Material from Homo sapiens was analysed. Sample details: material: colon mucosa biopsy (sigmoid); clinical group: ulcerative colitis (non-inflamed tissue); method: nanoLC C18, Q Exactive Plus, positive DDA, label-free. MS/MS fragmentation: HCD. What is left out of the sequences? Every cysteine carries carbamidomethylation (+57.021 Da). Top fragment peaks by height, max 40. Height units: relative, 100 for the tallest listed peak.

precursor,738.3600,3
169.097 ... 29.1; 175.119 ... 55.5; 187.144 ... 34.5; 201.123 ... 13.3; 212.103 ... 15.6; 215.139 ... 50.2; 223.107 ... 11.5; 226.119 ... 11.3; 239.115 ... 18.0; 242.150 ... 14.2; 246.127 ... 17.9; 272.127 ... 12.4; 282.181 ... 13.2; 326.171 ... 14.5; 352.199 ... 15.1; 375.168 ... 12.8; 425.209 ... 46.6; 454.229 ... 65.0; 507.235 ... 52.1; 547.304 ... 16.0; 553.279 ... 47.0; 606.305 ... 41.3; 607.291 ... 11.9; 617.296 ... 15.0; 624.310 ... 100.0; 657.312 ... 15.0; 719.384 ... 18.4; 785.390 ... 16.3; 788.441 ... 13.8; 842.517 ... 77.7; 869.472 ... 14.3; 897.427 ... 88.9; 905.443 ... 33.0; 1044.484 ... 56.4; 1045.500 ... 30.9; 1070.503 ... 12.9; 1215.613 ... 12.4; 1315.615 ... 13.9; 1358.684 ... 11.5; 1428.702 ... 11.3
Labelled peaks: 169.10 internal PA, 175.12 y1, 215.14 a2, 242.15 internal ALG, 282.18 internal LPA, 326.17 b3-H2O, 375.17 internal TCL, 425.21 y3, 454.23 internal PALGD, 553.28 y4, 606.31 y5-H2O, 607.29 y5-NH3, 617.30 b5, 624.31 y5, 719.38 y6-H2O, 785.39 b7, 897.43 y7, 1044.48 y8, 1070.50 b10, 1315.62 y11, 1428.70 y12
Rank 1: LETCLPALGDVFCIAQSYR (98%)
Modifications: only the fixed ones | Elemental formula: C97H153N25O30S2 | Share of listed intensity explained: 63% | Source protein: Asparagine--tRNA ligase, cytoplasmic (NARS1, O43776) | Protein positions: 304-322 | Species: Homo sapiens | Order not fixed by the main ion series: L1-L5, P6-A7, G9-D10, C13-I14, S17-Y18